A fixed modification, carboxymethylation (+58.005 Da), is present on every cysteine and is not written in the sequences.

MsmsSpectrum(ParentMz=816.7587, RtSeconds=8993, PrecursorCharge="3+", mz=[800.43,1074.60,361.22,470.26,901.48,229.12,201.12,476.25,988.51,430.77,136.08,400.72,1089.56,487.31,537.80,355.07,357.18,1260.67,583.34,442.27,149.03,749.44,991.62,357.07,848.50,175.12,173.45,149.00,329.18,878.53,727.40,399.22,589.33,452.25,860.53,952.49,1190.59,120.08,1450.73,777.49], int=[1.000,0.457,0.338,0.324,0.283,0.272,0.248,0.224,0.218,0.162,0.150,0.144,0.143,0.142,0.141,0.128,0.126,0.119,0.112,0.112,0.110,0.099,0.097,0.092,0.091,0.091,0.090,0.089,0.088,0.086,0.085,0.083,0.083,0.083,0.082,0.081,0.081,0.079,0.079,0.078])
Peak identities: 175.12: y1, 361.22: y3, 476.25: y4, 589.33: y5, 800.43: y7, 400.72: y7++, 901.48: y8, 988.51: y9, 1089.56: y10, 1190.59: y11, 1450.73: y13, 229.12: b2, 399.22: b4, 470.26: b5, 583.34: b6, 727.40: b8, 452.25: b5-H2O, 201.12: a2, 442.27: a5, 329.18: GAIS internal, 136.08: Y immonium
Possible sequences:
* DLLGAISGIASPYTTSTPNIN[Deamidated]SVR (secure)
PTMs: deamidation on N21 | Calculated monoisotopic mass: 2447.2544 Da | Precursor error: -0.0 ppm | Protein match: Dedicator of cytokinesis protein 9 (DOCK9, Q9BZ29) | Position in protein: 1225-1248 | Precursor neutral mass: 2447.254 Da | Stretches of unproven order: D1-L2, L3-G4, S7-G8, I9-S11, P12-Y13, P18-N19, S22-V23

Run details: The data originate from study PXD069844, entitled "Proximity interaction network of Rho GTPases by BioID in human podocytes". Biological source: Homo sapiens. The sample: material: immortalized podocytes, streptavidin pulldown; treatment: BioID bait Rac1; genotype: nucleotide-free mutant. The peptides result from digestion with trypsin. Acquisition instrument: Orbitrap Fusion.